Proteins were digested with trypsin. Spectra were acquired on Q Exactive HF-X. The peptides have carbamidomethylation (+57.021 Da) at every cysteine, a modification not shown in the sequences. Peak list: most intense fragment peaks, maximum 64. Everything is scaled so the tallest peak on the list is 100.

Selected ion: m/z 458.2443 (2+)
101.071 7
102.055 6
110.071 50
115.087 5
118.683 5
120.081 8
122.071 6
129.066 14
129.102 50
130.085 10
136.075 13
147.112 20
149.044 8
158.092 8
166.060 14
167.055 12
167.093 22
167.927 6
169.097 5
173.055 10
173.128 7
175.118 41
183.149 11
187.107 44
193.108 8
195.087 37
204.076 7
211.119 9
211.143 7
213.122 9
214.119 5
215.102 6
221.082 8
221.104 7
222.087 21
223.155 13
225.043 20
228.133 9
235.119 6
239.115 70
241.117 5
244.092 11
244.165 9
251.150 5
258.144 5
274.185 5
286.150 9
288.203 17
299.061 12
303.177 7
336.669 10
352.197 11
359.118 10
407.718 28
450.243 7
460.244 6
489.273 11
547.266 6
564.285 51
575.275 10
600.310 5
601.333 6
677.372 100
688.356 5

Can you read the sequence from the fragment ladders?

The precursor's neutral mass is 914.474 Da, given m/z 458.2443 and charge 2+.

y series, C-terminal residue first, counted from water plus a proton (19.018):
y1 175.118: +156.100 = R
y2 303.177: +128.059 = Q
y3 450.243: +147.066 = F
y4 564.285: +114.042 = N
y5 677.372: +113.087 = L/I
Intact peptide (MH+) less the final y ion: 238.11 = perhaps H + T (order unknown)

The b series is read from the N-terminus and starts from a proton (1.007):
b2 239.115: +238.108 = perhaps H + T (order unknown)
b3 352.197: +113.082 = L/I

The steps fix (238.108 Da)LNFQR, where a mass stands for residues that they leave open. L is written for L/I.

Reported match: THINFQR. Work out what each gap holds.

238.108 = TH (calculated 238.107)
The whole peptide comes to 914.472 Da, against 914.474 measured.

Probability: 99%
Peaks accounted for:
Imm-Q	101.07
Imm-H	110.07
Imm-F	120.08
y1-17	158.09
y1	175.12
a2	211.12
b2-18	221.10
int(HI-28)	223.16
int(IN)	228.13
b2	239.12
int(HI)	251.15
y2-17	286.15
y2	303.18
b3	352.20
y6(2+)	407.72
y3	450.24
y4-17	547.27
y4	564.29
y5	677.37